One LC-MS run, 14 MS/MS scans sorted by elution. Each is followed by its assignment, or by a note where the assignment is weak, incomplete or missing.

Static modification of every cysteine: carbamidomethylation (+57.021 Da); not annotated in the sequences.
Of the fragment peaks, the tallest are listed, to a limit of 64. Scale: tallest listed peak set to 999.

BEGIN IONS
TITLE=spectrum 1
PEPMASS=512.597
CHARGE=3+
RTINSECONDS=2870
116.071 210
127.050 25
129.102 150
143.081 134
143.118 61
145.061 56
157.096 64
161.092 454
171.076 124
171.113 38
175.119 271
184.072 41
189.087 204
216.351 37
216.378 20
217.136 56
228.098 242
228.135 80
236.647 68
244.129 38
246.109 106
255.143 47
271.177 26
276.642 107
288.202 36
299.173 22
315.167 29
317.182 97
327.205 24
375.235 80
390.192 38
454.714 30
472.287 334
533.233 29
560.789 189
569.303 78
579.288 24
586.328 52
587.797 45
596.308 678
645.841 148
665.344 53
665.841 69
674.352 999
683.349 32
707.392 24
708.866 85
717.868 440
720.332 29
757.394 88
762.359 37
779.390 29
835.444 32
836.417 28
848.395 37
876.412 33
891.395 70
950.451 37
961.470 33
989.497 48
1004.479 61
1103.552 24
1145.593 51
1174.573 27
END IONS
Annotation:
ion	m/z
y(1)+	175.12
y(2)+	288.20
y(3)+	375.24
y(4)+	472.29
y(4)++	236.65
y(5)+	586.33
y(7)+	757.39
y(8)++	454.71
y(10)++	560.79
y(11)++	596.31
y(12)++	645.84
y(13)++	674.35
y(14)++	717.87
b(2)+	189.09
b(3)+	246.11
b(8)+	779.39
b(9)+	836.42
b(10)+	950.45
y(2)-NH3+	271.18
y(4)-NH3++	228.14
y(5)-NH3+	569.30
y(6)-NH3+	683.35
y(8)-NH3+	891.40
y(9)-NH3+	1004.48
y(10)-NH3+	1103.55
y(11)-NH3+	1174.57
y(11)-NH3++	587.80
y(13)-H2O++	665.34
y(13)-NH3++	665.84
y(14)-H2O++	708.87
b(2)-H2O+	171.08
b(3)-H2O+	228.10
a(2)+	161.09
internal-SG-H2O	127.05
internal-GV-CO	129.10
internal-VA-CO	143.12
internal-SG	145.06
internal-GV	157.10
internal-VA	171.11
internal-SGV	244.13
internal-SGVA	315.17
internal-GVAV	327.21
Sequence: TSGVAVIEGNNPSLR with a sodium ion in place of a proton (+21.982 Da); the site is not settled
Probability correct: 90%

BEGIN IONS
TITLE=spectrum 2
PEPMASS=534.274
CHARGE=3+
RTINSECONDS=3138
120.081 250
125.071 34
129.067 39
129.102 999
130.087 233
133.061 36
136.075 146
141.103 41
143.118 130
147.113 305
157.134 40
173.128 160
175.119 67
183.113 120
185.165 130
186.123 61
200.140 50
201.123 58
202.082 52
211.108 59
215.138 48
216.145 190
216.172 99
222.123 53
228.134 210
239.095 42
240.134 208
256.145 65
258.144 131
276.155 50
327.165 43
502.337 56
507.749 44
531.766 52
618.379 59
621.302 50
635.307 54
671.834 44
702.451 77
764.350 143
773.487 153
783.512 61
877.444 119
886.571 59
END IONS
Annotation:
ion	m/z
y(1)+	147.11
y(2)+	276.16
y(5)+	635.31
y(6)+	764.35
y(8)++	507.75
y(11)++	671.83
b(2)+	258.14
y(1)-H2O+	129.10
y(1)-NH3+	130.09
b(2)-H2O+	240.13
b(3)-H2O+	327.17
b(9)-H2O++	531.77
Sequence: EKSIQHLEDMLEK isolated at M+1
Probability correct: 99%

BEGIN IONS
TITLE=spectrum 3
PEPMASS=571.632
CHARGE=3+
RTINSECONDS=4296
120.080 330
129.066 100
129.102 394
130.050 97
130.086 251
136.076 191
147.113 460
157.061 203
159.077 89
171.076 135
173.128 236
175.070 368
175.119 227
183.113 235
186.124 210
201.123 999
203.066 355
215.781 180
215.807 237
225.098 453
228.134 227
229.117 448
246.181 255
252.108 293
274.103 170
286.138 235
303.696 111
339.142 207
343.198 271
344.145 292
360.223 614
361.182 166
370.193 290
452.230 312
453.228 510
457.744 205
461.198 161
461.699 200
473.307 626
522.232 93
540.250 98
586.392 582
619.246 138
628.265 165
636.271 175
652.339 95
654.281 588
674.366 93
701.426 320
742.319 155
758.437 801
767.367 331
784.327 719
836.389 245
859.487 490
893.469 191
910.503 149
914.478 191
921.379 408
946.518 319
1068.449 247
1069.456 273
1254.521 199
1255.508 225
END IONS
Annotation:
ion	m/z
y(1)+	147.11
y(2)+	246.18
y(3)+	360.22
y(4)+	473.31
y(5)+	586.39
y(7)+	758.44
y(8)+	859.49
y(9)+	946.52
b(2)+	203.07
b(6)+	654.28
b(7)+	767.37
y(1)-H2O+	129.10
y(1)-NH3+	130.09
y(3)-NH3+	343.20
b(5)-H2O+	522.23
b(6)-H2O+	636.27
b(8)-H2O+	836.39
a(2)+	175.07
internal-TGD	274.10
internal-GDL	286.14
internal-SHN	339.14
Sequence: N(deam)SLSHNLSTGDLLNVK
Probability correct: 98%

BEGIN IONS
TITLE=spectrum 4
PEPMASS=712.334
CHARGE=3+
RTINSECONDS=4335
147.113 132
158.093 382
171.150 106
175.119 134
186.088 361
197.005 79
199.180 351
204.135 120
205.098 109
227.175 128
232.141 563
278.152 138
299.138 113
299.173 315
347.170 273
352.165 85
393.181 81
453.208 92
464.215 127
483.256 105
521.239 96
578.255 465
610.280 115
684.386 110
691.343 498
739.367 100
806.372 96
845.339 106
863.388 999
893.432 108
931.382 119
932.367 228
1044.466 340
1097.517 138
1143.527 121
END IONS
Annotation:
ion	m/z
y(1)+	175.12
y(2)+	232.14
y(3)+	347.17
y(8)+	931.38
y(9)+	1044.47
y(10)+	1143.53
b(2)+	186.09
b(3)+	299.17
b(8)-H2O+	845.34
a(2)+	158.09
Sequence: NAIYDN(deam)GNKVLSYYGNDGR isolated at M+1
Probability correct: 55%
Other contenders: NAIYDNGNKVLSYYGN(deam)DGR isolated at M+1 (20%); NAIYDNGN(deam)KVLSYYGNDGR isolated at M+1 (10%)

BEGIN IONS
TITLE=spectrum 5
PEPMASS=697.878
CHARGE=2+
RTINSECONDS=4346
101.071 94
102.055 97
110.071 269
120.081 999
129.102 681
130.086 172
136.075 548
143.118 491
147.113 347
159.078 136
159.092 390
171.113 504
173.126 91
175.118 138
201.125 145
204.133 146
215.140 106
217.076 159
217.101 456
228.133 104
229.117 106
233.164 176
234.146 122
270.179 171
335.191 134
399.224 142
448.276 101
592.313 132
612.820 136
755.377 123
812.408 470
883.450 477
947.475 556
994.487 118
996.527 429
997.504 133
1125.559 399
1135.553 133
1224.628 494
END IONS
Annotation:
ion	m/z
y(1)+	147.11
y(2)+	234.15
y(3)+	335.19
y(4)+	448.28
y(7)+	755.38
y(8)+	812.41
y(9)+	883.45
y(10)+	996.53
y(11)+	1125.56
y(12)+	1224.63
y(12)++	612.82
b(2)+	171.11
b(3)+	270.18
b(4)+	399.22
b(10)+	947.48
y(1)-H2O+	129.10
y(1)-NH3+	130.09
a(2)+	143.12
internal-IT	215.14
internal-AGV	228.13
internal-VE	229.12
imm(E)	102.06
Sequence: AVVELAGVADITSK with a sodium ion in place of a proton (+21.982 Da) (unlocalised)
Probability correct: 90%

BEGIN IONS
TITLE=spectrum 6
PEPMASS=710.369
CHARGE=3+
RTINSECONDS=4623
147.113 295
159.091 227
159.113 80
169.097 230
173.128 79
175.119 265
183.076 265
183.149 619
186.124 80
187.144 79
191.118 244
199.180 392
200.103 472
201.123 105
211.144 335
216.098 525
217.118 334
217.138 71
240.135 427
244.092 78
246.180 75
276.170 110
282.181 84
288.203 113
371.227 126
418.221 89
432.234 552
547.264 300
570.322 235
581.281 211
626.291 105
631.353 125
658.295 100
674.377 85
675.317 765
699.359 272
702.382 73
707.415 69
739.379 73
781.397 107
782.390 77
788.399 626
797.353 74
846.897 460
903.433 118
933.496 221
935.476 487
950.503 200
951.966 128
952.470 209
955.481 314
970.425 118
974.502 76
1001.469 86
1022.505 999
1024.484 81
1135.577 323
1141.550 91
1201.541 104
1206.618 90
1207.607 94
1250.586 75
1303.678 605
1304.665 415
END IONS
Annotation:
ion	m/z
y(1)+	147.11
y(2)+	246.18
y(3)++	173.13
y(7)+	707.42
y(9)+	955.48
y(11)+	1141.55
y(15)++	797.35
y(16)++	846.90
y(17)++	903.43
y(18)++	951.97
a(2)+	199.18
y(18)++ iso1	952.47
Sequence: LIPIVADEHADPEFGTGVVK + a sodium ion in place of a proton (+21.982 Da) (site open)
Probability correct: 40%

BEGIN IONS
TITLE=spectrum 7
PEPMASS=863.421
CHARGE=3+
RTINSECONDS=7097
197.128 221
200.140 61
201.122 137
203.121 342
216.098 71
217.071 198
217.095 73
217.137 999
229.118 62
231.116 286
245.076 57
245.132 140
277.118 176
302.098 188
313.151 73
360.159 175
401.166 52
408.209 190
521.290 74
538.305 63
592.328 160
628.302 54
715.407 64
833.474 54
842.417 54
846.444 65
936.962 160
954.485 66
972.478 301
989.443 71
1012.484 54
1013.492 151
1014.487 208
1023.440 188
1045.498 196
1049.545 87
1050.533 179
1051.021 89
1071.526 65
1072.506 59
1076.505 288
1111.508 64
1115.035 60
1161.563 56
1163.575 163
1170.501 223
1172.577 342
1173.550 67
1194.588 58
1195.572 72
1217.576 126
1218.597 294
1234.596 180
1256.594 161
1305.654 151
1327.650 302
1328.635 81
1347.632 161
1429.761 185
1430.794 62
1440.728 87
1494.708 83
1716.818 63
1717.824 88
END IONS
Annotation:
ion	m/z
y(4)+	408.21
y(5)+	521.29
y(6)+	592.33
y(8)+	833.47
y(10)+	1049.55
y(11)+	1163.58
y(13)+	1305.65
y(16)+	1716.82
y(18)++	936.96
y(19)++	972.48
y(21)++	1050.53
y(22)++	1115.04
y(23)++	1172.58
b(2)+	245.13
b(3)+	360.16
b(10)+	1023.44
b(11)+	1170.50
y(20)-NH3++	1013.49
a(2)+	217.14
internal-LS	201.12
internal-NT	216.10
internal-ID	229.12
internal-DE	245.08
internal-DEG	302.10
internal-DEGV	401.17
y(16)+ iso1	1717.82
Sequence: MIDEGVAGVEFIAANTDIQALSSSK with a sodium ion in place of a proton (+21.982 Da) (unlocalised)
Probability correct: 90%

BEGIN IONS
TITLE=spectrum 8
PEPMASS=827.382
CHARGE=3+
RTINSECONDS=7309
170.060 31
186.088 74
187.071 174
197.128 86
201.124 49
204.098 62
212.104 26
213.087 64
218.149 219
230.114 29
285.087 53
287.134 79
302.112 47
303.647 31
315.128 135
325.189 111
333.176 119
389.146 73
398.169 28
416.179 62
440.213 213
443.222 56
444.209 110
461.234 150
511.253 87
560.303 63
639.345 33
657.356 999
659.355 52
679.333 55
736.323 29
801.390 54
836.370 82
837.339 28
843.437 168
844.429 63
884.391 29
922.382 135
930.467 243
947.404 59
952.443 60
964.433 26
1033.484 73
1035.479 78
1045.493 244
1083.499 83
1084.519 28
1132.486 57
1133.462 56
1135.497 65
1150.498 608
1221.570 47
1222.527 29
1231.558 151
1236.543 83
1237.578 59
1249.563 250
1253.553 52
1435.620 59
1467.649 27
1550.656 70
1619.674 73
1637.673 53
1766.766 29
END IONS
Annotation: no assignments
Sequence: unassigned

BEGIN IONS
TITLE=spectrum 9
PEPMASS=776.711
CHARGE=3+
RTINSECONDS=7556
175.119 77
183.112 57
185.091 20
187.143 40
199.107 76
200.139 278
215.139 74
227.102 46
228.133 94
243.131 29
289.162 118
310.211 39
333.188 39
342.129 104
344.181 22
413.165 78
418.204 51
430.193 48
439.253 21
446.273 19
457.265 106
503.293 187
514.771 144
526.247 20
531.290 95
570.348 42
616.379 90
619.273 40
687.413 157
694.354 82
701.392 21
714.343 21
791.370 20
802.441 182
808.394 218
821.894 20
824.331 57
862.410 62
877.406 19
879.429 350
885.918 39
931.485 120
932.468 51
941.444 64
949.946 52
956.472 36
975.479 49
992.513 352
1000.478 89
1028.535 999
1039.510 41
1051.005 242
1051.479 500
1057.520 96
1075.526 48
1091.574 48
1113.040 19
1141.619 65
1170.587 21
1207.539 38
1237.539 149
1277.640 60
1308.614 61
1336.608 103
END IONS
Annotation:
ion	m/z
y(1)+	175.12
y(2)+	289.16
y(3)+	418.20
y(4)+	531.29
y(5)+	694.35
y(6)+	808.39
y(7)+	879.43
y(8)+	992.51
y(9)+	1091.57
y(10)+	1277.64
y(13)++	821.89
y(14)++	885.92
y(15)++	949.95
y(16)++	1000.48
y(17)++	1051.01
b(2)+	228.13
b(9)+	1051.48
b(10)+	1237.54
b(11)+	1336.61
y(6)-NH3+	791.37
y(7)-NH3+	862.41
y(8)-NH3+	975.48
y(14)-NH3++	877.41
y(15)-NH3++	941.44
a(2)+	200.14
a(11)+	1308.61
internal-LT-CO	187.14
internal-LT	215.14
Sequence: NLTTQQVEDWVIANYLENR with a sodium ion in place of a proton (+21.982 Da); the site is not settled
Probability correct: 90%

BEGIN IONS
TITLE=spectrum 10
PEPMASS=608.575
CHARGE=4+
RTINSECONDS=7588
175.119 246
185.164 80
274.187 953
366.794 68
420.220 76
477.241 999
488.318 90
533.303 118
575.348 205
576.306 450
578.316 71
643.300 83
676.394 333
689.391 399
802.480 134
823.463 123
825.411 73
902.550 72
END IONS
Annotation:
ion	m/z
y(1)+	175.12
y(4)+	420.22
y(5)+	477.24
y(6)+	576.31
y(7)+	689.39
y(8)+	802.48
b(7)+	643.30
b(9)-H2O+	825.41
Sequence: QALSDAGLSLSEIDEVILVGGSTR isolated at M+1
Probability correct: 90%

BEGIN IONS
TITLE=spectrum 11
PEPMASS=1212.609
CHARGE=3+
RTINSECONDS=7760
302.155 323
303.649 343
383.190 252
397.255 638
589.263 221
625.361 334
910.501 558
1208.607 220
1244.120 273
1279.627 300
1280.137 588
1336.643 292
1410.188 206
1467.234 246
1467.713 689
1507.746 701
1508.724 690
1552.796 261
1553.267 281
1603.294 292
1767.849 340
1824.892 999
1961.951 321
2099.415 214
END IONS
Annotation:
ion	m/z
y(3)+	397.26
y(5)+	625.36
y(8)+	910.50
y(13)+	1507.75
y(15)+	1767.85
y(16)+	1824.89
y(17)+	1961.95
y(22)++	1208.61
y(23)++	1244.12
y(24)++	1279.63
y(27)++	1467.23
b(3)+	302.16
b(6)+	589.26
b(30)-H2O++	1553.27
y(24)++ iso1	1280.14
Sequence: AMVETGIDFLAAGIGNIHGPYPANWEGLDLDHLK isolated at M+1
Probability correct: 85%

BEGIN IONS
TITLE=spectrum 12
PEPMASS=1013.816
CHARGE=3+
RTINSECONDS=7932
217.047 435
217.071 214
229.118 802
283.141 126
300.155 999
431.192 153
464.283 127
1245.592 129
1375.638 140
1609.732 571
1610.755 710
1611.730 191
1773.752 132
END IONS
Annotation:
ion	m/z
y(4)+	464.28
y(12)+	1375.64
y(14)+	1609.73
b(2)+	229.12
b(3)+	300.16
b(4)+	431.19
Sequence: DIAMVFQNYALYPHMSVYDNMAFGLK isolated at M+1
Probability correct: 55%

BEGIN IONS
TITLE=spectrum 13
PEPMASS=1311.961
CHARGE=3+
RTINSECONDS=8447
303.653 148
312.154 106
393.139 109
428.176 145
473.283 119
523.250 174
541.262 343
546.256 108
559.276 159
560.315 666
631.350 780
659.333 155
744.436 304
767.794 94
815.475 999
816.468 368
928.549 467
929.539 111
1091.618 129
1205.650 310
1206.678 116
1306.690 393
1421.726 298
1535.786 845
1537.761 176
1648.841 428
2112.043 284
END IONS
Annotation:
ion	m/z
y(4)+	473.28
y(5)+	560.32
y(6)+	631.35
y(7)+	744.44
y(8)+	815.48
y(9)+	928.55
y(10)+	1091.62
y(11)+	1205.65
y(12)+	1306.69
y(13)+	1421.73
y(14)+	1535.79
y(15)+	1648.84
y(19)+	2112.04
b(5)+	559.28
b(4)-H2O+	428.18
b(5)-H2O+	541.26
internal-PDV	312.15
internal-YDN	393.14
internal-PDVYA	546.26
Sequence: QETSIPDVYAIGDCATVYDNAINDTNYIALASNALR isolated at M+2
Probability correct: 90%

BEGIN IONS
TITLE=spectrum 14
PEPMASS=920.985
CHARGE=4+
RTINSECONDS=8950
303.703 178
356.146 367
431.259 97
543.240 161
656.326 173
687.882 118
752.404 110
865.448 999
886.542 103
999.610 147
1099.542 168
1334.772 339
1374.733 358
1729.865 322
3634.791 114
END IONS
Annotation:
ion	m/z
y(4)+	431.26
y(8)+	886.54
y(9)+	999.61
y(12)++	687.88
y(13)++	752.40
y(15)++	865.45
b(6)+	543.24
b(7)+	656.33
b(11)+	1099.54
internal-PEE	356.15
Sequence: N(deam)AGDIALWSGIAAGADQIIIPEEPYDIKEVVANVK
Probability correct: 85%

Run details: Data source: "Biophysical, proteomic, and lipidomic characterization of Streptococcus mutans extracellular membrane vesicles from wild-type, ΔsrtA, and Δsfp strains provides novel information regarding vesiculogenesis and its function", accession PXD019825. The sample comes from Streptococcus mutans serotype C. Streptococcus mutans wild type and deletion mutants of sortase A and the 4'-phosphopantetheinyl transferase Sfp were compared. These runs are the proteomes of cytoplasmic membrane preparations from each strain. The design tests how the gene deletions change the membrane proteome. Sample conditions: material: cytoplasmic membrane; medium: Terleckyj defined medium; genotype: srtA deletion. Digestion protease: trypsin. Instrument = Q Exactive HF.